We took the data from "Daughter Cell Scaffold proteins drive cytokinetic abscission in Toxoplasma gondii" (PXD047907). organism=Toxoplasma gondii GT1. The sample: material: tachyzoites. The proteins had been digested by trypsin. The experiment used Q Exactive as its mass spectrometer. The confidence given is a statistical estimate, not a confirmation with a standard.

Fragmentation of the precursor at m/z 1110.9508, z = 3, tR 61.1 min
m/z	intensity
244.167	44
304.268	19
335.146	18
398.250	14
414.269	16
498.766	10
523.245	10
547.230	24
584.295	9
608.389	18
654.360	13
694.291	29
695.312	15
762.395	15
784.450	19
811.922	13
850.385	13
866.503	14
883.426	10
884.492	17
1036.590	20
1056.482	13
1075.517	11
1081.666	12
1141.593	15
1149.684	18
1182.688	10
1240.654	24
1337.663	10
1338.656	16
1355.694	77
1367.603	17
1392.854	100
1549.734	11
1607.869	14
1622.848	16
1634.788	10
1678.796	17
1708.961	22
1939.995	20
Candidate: QRIPIFEEQVDPAVTSQPLTALLEQLGIPK [90%]
Modifications: none
Chemical formula: C151H248N38O46
Bonds covered: 14 of 29
Protein match: Rhoptry neck protein RON8 (TGGT1_306060, A0A125YNG1)
Position in protein: 2872-2901
Order not fixed by the main ion series: Q1-I3, P4-I5, F6-E7, E8-Q9, P12-A13, T15-Q17, P18-L19, A21-L23, E24-L26, G27-I28, P29-K30
Labelled peaks: 244.167 = y2, 414.269 = y4, 784.450 = y7, 1081.666 = y10, 1182.688 = y11, 1392.854 = y13, 1708.961 = y16, 398.250 = b3, 608.389 = b5, 884.492 = b7, 1141.593 = b9, 1240.654 = b10, 1355.694 = b11, 762.395 = b13++, 1622.848 = b14, 811.922 = b14++, 866.503 = b7-H2O, 498.766 = b8-NH3++, 1337.663 = b11-H2O, 1338.656 = b11-NH3